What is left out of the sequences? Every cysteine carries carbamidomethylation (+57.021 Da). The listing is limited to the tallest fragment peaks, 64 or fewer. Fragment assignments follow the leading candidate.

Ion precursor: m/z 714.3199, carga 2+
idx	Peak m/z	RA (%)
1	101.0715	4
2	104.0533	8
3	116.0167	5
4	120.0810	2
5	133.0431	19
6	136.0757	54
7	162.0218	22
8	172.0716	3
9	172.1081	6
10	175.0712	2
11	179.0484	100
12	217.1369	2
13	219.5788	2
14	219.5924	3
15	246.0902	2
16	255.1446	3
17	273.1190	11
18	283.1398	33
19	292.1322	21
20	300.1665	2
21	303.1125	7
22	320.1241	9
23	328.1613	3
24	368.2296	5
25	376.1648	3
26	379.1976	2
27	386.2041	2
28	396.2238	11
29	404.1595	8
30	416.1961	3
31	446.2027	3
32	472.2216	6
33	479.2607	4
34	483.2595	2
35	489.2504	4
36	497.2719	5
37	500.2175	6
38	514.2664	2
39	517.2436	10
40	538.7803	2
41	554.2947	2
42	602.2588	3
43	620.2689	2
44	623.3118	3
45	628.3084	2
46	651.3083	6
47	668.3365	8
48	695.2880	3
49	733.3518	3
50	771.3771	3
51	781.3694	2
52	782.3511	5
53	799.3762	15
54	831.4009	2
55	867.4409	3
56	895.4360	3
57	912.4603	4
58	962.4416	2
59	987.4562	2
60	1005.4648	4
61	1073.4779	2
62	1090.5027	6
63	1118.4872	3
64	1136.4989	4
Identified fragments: 179.0484 is y1, 292.1322 is y2, 695.2880 is y6, 1090.5027 is y10, 175.0712 is b2, 620.2689 is b6, 733.3518 is b7, 1005.4648 is b10, 1136.4989 is b11, 1073.4779 is y10-NH3, 320.1241 is b3-H2O, 602.2588 is b6-H2O, 987.4562 is b10-H2O, 1118.4872 is b11-H2O, 172.0716 is int(GN), 246.0902 is int(NM), 273.1190 is int(TGN), 283.1398 is int(PGQ), 303.1125 is int(GNM), 386.2041 is int(ITGN), 396.2238 is int(PGQI), 404.1595 is int(TGNM), 416.1961 is int(GNMI), 446.2027 is int(YPGQ), 497.2719 is int(PGQIT), 554.2947 is int(PGQITG), 101.0715 is imm Q, 104.0533 is imm M, 133.0431 is imm C(cam), 136.0757 is imm Y
Possible identities: {"SSYPGQITGNMIC": "high, 99%"}
PTMs: only the fixed ones; Elemental formula: C59H94N16O21S2; Calculated monoisotopic mass: 1426.6221 Da; Error: +2.2 ppm; Matched intensity: 69%; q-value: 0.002; From protein: Trypsin (P00761); Specificity: one end was not made by the enzyme; Order not fixed by the main ion series: P4-Q6, T8-N10

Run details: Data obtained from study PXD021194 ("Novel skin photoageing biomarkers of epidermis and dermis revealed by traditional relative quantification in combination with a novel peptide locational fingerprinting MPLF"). Sample source (organism): Homo sapiens. Protein cleavage by trypsin. The measurements used Q Exactive as the mass spectrometer and HCD for fragmentation.